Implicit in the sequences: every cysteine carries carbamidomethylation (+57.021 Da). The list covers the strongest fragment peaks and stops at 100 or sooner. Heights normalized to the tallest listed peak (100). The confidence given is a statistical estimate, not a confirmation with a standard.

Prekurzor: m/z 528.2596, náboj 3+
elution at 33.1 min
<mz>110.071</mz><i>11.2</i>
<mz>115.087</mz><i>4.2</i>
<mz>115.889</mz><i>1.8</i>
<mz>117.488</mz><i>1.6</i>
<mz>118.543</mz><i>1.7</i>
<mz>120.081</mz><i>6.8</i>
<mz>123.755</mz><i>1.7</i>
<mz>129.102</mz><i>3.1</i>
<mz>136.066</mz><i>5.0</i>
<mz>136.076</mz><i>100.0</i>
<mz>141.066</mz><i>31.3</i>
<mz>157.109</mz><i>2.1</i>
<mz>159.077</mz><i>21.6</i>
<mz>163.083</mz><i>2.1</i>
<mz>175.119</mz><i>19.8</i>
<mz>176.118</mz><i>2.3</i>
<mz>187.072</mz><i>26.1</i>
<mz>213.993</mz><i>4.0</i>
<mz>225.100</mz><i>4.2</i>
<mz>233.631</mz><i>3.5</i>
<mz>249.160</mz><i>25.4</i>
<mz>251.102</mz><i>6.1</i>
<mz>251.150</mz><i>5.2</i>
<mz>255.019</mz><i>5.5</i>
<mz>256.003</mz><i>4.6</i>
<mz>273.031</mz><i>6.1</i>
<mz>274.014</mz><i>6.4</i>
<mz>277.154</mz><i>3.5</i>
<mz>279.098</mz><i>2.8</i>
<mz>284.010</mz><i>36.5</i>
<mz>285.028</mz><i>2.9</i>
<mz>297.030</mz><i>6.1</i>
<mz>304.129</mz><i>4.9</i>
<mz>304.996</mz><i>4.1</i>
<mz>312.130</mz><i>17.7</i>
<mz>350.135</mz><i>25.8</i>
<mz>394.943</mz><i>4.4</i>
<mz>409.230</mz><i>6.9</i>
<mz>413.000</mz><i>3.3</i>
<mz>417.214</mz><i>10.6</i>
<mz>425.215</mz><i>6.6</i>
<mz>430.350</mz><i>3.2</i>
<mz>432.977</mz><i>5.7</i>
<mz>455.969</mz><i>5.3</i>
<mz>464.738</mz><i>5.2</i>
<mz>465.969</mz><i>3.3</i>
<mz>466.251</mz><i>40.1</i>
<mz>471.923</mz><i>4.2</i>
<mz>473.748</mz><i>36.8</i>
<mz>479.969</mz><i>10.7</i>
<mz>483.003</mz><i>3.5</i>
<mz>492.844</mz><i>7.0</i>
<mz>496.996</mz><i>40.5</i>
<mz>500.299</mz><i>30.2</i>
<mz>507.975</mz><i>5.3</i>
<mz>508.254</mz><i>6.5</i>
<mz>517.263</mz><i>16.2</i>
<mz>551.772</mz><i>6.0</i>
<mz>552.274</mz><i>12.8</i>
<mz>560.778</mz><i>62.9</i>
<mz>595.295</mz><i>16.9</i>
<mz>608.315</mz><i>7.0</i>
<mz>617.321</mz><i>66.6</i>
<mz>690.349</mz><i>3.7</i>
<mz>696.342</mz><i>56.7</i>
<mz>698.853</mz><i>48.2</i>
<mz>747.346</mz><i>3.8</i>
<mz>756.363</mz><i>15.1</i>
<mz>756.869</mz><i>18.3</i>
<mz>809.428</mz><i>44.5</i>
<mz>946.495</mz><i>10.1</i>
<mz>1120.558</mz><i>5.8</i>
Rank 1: ADYLSSHLTEGPHR
Confidence: 99%
Also possible: none in contention
Chemical formula: C68H103N21O23; Theoretical neutral mass: 1581.7536 Da; Error: +2.1 ppm; Explained intensity: 71%; Source protein: Tudor-interacting repair regulator protein (NUDT16L1, Q9BRJ7); Measured neutral mass: 1581.757 Da; Order taken from the database: P12-H13
Ion assignments: {"imm. Y": 136.076, "y11++": 617.321, "y10++": 560.778, "y6": 696.342, "y12++": 698.853, "y7": 809.428, "y4": 466.251, "y8++": 473.748, "b2": 187.072, "b3": 350.135, "internal-YL-CO": 249.160, "a2": 159.077, "y1": 175.119, "y13++ 13C": 756.869, "internal-SSH": 312.130, "y5": 595.295, "y9++": 517.263, "y13++": 756.363, "imm. H": 110.071, "y8": 946.495, "y11-H2O++": 608.315, "y3": 409.230, "internal-LSSH": 425.215, "y9-H2O++": 508.254, "internal-DY-CO": 251.102, "y10-H2O++": 551.772, "y10": 1120.558, "internal-HL": 251.150, "y8-H2O++": 464.738, "internal-SH": 225.100, "internal-YL": 277.154, "y4++": 233.631, "internal-DY": 279.098, "y1-H2O": 157.109}

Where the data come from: Source species: Homo sapiens. Acquired with HCD fragmentation.